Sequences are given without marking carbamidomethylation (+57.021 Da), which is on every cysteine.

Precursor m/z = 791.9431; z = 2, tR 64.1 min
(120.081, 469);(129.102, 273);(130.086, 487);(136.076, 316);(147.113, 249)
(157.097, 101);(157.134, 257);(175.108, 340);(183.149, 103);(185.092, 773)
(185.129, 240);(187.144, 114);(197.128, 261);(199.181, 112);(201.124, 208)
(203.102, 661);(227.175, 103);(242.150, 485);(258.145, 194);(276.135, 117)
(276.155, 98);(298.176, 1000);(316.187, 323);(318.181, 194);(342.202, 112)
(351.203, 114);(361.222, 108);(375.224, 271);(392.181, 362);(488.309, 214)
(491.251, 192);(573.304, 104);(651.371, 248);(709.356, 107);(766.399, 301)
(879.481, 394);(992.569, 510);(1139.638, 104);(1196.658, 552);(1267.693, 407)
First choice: TTLAGFLIDYLVEK
ID confidence: firm, 99%
Lower-ranked matches: none in contention
Modified residues: none
Mass error: +3.9 ppm
From protein: CobQ/CobB/MinD/ParA nucleotide binding domain-containing protein (TEPIRE1_0609, F4LVP8)
Measured neutral mass: 1581.872 Da
Matched peaks: 147.113 -> y1 +K | 276.155 -> y2 +E | 375.224 -> y3 +V | 488.309 -> y4 +L | 651.371 -> y5 +Y | 766.399 -> y6 +D | 879.481 -> y7 +I | 992.569 -> y8 +L | 1139.638 -> y9 +F | 1196.658 -> y10 +G | 1267.693 -> y11 +A | 203.102 -> b2 +TT | 316.187 -> b3 +L | 129.102 -> y1-H2O | 130.086 -> y1-NH3 | 258.145 -> y2-H2O | 185.092 -> b2-H2O | 298.176 -> b3-H2O | 573.304 -> b6-H2O | 175.108 -> a2 | 157.134 -> internal LA-CO | 185.129 -> internal LA | 199.181 -> internal LI-CO | 227.175 -> internal LI | 242.150 -> internal LAG | 276.135 -> internal AGF | 318.181 -> internal GFL | 342.202 -> internal LID | 392.181 -> internal IDY | 491.251 -> internal DYLV | 120.081 -> imm F | 136.076 -> imm Y

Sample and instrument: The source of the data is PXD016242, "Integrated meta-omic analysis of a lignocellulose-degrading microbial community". Sample details: organism: SEM1b microbial consortium (Ruminiclostridium thermocellum, Coprothermobacter proteolyticus, Methanothermobacter thermautotrophicus and others); material: cells from culture; medium: spruce cellulose medium; time: 13 h. The protease here was trypsin. MS instrument: Q Exactive | fragmentation: HCD.